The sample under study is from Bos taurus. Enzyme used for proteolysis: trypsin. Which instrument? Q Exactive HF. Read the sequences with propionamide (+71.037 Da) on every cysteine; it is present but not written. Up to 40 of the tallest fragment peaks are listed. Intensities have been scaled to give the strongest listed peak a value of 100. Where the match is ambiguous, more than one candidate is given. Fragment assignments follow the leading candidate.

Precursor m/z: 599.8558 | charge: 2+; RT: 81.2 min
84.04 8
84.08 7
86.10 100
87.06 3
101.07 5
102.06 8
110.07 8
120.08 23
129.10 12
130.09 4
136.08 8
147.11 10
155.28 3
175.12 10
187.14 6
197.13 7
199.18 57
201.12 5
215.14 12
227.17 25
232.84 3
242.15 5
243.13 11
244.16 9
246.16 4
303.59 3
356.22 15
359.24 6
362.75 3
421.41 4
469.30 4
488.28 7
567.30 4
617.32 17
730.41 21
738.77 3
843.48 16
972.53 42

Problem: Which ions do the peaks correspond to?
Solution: 84.04 imm E-H2O, 86.10 imm L/I, 102.06 imm E, 175.12 y(1)+, 199.18 a(2)+, 215.14 internal-IE-CO, 227.17 b(2)+, 243.13 internal-IE, 246.16 y(2)+, 356.22 b(3)+, 359.24 y(3)+, 469.30 b(4)+, 488.28 y(4)+, 617.32 y(5)+, 730.41 y(6)+, 843.48 y(7)+, 972.53 y(8)+

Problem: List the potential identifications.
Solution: LIEILEELAR (very strong)

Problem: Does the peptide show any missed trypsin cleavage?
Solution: There are none.